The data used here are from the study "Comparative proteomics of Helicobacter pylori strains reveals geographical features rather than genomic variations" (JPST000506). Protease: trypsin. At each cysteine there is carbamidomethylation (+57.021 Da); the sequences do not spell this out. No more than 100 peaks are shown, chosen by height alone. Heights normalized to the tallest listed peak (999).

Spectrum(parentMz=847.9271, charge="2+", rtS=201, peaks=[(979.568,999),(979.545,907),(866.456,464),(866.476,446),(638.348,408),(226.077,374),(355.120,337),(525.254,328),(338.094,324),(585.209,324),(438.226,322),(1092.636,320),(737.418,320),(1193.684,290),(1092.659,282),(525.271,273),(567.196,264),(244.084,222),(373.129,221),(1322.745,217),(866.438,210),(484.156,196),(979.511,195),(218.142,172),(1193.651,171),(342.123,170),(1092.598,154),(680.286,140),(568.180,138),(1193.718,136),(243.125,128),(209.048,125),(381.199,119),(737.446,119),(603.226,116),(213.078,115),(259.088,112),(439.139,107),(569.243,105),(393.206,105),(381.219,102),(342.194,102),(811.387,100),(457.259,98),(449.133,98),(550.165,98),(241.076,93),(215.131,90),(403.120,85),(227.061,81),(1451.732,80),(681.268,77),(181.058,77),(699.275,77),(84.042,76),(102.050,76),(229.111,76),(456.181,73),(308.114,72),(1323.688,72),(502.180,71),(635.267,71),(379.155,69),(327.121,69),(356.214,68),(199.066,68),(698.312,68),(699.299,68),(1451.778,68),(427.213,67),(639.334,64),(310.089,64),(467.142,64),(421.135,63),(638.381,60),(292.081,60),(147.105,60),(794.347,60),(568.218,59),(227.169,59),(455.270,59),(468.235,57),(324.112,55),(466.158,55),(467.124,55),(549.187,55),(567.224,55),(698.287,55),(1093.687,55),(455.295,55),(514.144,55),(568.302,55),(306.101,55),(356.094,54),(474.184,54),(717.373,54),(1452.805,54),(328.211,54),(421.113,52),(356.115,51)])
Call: ENEETIIEVLSGYAK
How sure: very high
Alternatives: n/a
PTMs: none; Precursor mass error: -0.8 ppm; Share of listed intensity explained: 35%; Backbone bonds with an ion: 11 of 14; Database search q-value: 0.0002; Order not fixed by the main ion series: E1-N2, Y13-K15
Marked peaks: 979.545 is y9; 866.456 is y8; 638.348 is y6; 355.120 is b3-18; 585.209 is b5-18; 438.226 is y4; 1092.636 is y10; 737.418 is y7; 1193.684 is y11; 525.271 is y5; 373.129 is b3; 1322.745 is y12; 603.226 is b5; 381.219 is y3; 811.387 is b7-18; 699.275 is b6-17; 502.180 is b4; 1451.778 is y13; 698.287 is b6-18; 474.184 is a4; 717.373 is y13-18^2; 356.115 is b3-17